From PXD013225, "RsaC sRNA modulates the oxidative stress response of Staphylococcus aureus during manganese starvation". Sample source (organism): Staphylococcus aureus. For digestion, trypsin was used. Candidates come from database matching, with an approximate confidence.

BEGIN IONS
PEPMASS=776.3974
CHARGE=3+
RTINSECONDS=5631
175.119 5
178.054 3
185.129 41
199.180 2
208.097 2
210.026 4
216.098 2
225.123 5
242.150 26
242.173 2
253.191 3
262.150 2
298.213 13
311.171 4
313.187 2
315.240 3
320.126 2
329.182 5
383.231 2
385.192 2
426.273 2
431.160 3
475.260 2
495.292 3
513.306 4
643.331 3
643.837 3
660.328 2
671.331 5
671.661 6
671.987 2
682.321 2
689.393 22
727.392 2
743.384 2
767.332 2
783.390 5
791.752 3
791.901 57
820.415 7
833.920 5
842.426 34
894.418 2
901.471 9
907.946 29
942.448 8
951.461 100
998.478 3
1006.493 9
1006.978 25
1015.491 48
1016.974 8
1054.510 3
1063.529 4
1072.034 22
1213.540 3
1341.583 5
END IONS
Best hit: AIIQSMTPAERNNPDTLNVSR [99%]
Modified residues: none; Elemental formula: C96H163N31O34S; Precursor error: +0.2 ppm; Backbone bonds with an ion: 13 of 20; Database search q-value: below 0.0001; Precursor neutral mass: 2326.170 Da; Order taken from the database: A1-I2, A9-E10, R11-N13, P14-D15, T16-L17, N18-V19
Fragment ions: 175.119 is y1, 262.150 is y2, 475.260 is y4, 689.393 is y6, 901.471 is y8, 643.331 is y11^2+, 743.384 is y13^2+, 791.901 is y14^2+, 842.426 is y15^2+, 907.946 is y16^2+, 951.461 is y17^2+, 1015.491 is y18^2+, 1072.034 is y19^2+, 185.129 is b2, 298.213 is b3, 426.273 is b4, 513.306 is b5, 998.478 is y9-NH3, 783.390 is y14-NH3^2+, 833.920 is y15-NH3^2+, 942.448 is y17-H2O^2+, 1006.493 is y18-H2O^2+, 1006.978 is y18-NH3^2+, 1063.529 is y19-NH3^2+, 495.292 is b5-H2O, 727.392 is b7-H2O, 216.098 is internal-QS, 242.150 is internal-IQ, 311.171 is internal-IQS-H2O, 320.126 is internal-SMT, 329.182 is internal-IQS, 385.192 is internal-RNN, 643.837 is y11^2+ isotope